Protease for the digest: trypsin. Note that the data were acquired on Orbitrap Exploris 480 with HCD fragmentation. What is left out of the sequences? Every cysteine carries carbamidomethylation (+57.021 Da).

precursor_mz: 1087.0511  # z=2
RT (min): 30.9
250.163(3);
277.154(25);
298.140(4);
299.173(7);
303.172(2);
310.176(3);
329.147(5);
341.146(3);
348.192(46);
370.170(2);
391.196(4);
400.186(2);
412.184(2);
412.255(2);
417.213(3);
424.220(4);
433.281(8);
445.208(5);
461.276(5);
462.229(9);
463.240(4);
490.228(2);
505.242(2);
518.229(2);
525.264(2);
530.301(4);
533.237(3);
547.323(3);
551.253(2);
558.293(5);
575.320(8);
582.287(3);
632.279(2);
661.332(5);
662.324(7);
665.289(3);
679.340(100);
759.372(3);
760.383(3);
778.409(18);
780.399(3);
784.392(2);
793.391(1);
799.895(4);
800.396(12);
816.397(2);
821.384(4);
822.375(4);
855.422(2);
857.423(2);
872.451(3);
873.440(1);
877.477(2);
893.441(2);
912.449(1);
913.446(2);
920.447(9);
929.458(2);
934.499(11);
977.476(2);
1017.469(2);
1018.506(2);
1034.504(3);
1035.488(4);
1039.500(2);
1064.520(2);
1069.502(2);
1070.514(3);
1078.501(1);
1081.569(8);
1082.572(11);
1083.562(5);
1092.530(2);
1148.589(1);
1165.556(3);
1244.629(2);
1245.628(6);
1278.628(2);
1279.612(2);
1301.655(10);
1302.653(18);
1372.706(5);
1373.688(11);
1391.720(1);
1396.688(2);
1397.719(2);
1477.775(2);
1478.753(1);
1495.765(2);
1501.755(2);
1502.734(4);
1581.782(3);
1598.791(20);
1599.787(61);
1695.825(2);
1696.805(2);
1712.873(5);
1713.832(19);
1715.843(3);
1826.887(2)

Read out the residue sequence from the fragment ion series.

The precursor's neutral mass is 2172.088 Da, given m/z 1087.0511 and charge 2+.

Reading the y ions from the C-terminus, with water plus a proton (19.018) as the start:
y2 310.176: +291.158 = a gap (could be K + Y, in either order)
y3 424.220: +114.044 = N
y4 525.264: +101.044 = T
y5 582.287: +57.023 = G
y6 679.340: +97.053 = P
y7 778.409: +99.069 = V
y8 877.477: +99.068 = V
y9 934.499: +57.022 = G
y10 1081.569: +147.070 = F
y11 1244.629: +163.060 = Y
y12 1301.655: +57.026 = G
y 1598.791: +297.136 = a gap of unknown composition
From: last y ion; to: whole peptide (MH+); difference: 574.30 = a gap of unknown composition

b series read N-terminus first; origin at a proton (1.007):
b2 277.154: +276.147 = a gap (could be L/I + Y, in either order)
b3 348.192: +71.038 = A
b4 461.276: +113.084 = L/I
b5 575.320: +114.044 = N
b 872.451: +297.131 = a gap of unknown composition
b 1092.530: +220.079 = a gap (could be G + Y, in either order)

Result: [276.147 Da]ALN[297.131 Da]GYFGVVPGTN[291.158 Da], incomplete where a mass is shown. Mass does not tell L from I, so L stands for either.

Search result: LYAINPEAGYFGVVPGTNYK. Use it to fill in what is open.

The gap of 276.147 is LY, calculated 276.147.
The gap of 297.131 is PEA, calculated 297.132.
The gap of 291.158 is YK, calculated 291.158.
The whole peptide comes to 2172.089 Da, against 2172.088 measured.

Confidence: 99%
Marked peaks: {"y2": 310.176, "y3": 424.220, "y4": 525.264, "y5": 582.287, "y6": 679.340, "y7": 778.409, "y8": 877.477, "y9": 934.499, "y10": 1081.569, "y11": 1244.629, "y12": 1301.655, "y15": 1598.791, "y15++": 799.895, "b2": 277.154, "b3": 348.192, "b4": 461.276, "b5": 575.320, "b8": 872.451, "b10": 1092.530, "y6-H2O": 661.332, "b5-NH3": 558.293, "b7-NH3": 784.392, "b8-NH3": 855.422, "b9-NH3": 912.449, "b12-H2O": 1278.628, "a4": 433.281, "a5": 547.323, "internal PEA": 298.140, "internal AIN": 299.173, "internal NPE": 341.146, "internal PGTN": 370.170, "internal NPEA": 412.184, "internal PGTNY": 533.237, "internal PEAGYF": 665.289, "b9-NH3 iso1": 913.446}